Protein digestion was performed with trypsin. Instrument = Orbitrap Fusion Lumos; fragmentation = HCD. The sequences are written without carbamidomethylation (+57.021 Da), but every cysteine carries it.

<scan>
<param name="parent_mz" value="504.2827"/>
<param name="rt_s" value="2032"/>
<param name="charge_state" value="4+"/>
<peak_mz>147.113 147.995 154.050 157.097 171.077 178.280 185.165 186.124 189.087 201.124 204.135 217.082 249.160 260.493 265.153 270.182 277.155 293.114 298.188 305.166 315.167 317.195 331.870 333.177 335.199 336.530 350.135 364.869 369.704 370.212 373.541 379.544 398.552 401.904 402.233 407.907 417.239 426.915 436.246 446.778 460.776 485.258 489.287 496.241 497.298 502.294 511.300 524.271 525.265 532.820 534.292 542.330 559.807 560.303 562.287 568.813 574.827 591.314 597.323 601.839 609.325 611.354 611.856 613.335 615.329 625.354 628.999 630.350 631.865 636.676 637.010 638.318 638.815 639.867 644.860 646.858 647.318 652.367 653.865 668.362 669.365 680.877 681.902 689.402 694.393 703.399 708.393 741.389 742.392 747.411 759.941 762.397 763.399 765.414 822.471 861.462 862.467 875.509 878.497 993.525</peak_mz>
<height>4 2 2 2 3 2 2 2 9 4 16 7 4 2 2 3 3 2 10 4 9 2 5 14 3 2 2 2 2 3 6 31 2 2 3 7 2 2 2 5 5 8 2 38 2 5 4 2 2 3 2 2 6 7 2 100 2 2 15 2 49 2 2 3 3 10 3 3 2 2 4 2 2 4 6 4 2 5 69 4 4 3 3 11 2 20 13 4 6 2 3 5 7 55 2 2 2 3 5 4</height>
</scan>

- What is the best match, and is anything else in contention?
  RGRDKPPLTDIGVLYEGK, very high, 99%

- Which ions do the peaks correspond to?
  147.11 -> y1, 157.10 -> internal GV, 186.12 -> y2-H2O, 189.09 -> internal TD-CO, 204.14 -> y2, 217.08 -> internal TD, 249.16 -> internal LY-CO, 270.18 -> internal IGV, 277.16 -> internal LY, 293.11 -> internal YE, 305.17 -> y5(2+), 315.17 -> y3-H2O, 333.18 -> y3, 350.14 -> internal YEG, 379.54 -> b10(3+), 417.24 -> b11(3+), 436.25 -> b12(3+), 460.78 -> b8(2+), 485.26 -> b4, 496.24 -> y4, 502.29 -> b9-H2O(2+), 511.30 -> b9(2+), 524.27 -> internal PPLTD, 559.81 -> b10-H2O(2+), 560.30 -> b10-NH3(2+), 568.81 -> b10(2+), 591.31 -> y5-H2O, 597.32 -> internal PLTDIG, 609.33 -> y5, 625.35 -> b11(2+), 644.86 -> b12-H2O(2+), 653.87 -> b12(2+), 694.39 -> b13-H2O(2+), 703.40 -> b13(2+), 708.39 -> y6, 747.41 -> y7-H2O, 759.94 -> b14(2+), 765.41 -> y7, 878.50 -> y8, 993.53 -> y9

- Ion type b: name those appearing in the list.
  b4, b8, b9, b10, b11, b12, b13 and b14.

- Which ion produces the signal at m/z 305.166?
  At m/z 305.166 the ion is y5(2+), which denotes the last 5 residues (LYEGK), charge 2+.

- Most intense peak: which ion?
  At m/z 568.813 the ion is b10(2+), which denotes the first 10 residues (RGRDKPPLTD), charge 2+.

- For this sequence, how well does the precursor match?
  The expected m/z is 504.2825, making the error +0.5 ppm.